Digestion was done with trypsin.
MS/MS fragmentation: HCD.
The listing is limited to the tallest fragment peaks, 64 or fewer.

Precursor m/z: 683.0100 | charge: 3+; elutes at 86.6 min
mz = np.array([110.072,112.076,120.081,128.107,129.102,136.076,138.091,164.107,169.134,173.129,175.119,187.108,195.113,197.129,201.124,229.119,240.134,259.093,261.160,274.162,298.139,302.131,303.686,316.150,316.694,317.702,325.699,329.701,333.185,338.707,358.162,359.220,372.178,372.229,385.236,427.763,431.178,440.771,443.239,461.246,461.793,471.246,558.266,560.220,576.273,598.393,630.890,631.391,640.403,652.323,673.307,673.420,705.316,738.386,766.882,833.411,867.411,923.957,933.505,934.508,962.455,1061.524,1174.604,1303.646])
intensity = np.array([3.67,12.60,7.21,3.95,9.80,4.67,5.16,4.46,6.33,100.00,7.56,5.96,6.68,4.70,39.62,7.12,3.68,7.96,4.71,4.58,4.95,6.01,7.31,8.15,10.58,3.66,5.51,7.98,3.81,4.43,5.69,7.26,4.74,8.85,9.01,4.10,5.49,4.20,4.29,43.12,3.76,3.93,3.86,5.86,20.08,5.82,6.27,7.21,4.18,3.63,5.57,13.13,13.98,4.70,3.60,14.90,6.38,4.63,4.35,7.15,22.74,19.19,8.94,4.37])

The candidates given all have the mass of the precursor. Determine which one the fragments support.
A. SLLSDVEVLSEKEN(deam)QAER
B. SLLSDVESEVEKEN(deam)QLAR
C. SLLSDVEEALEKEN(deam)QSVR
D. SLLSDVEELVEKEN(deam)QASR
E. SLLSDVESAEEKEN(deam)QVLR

Candidate D. Matching the b and y ions to the spectrum gives 6 for A, 6 for B, 7 for C, 14 for D and 6 for E.

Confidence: 95%
Interpreted peaks:
173.129 a_2
175.119 y_1
201.124 b_2
229.119 internal VE
259.093 internal EE
298.139 internal LSD-H2O
316.150 internal LSD
333.185 y_3
358.162 internal VEE
372.178 internal EEL
431.178 internal SDVE
443.239 y_4-H2O
461.246 y_4
471.246 internal VEEL
558.266 y_5-H2O
576.273 y_5
652.323 y_11++
705.316 y_6
833.411 y_7
867.411 y_15++
923.957 y_16++
962.455 y_8
1061.524 y_9
1174.604 y_10
1303.646 y_11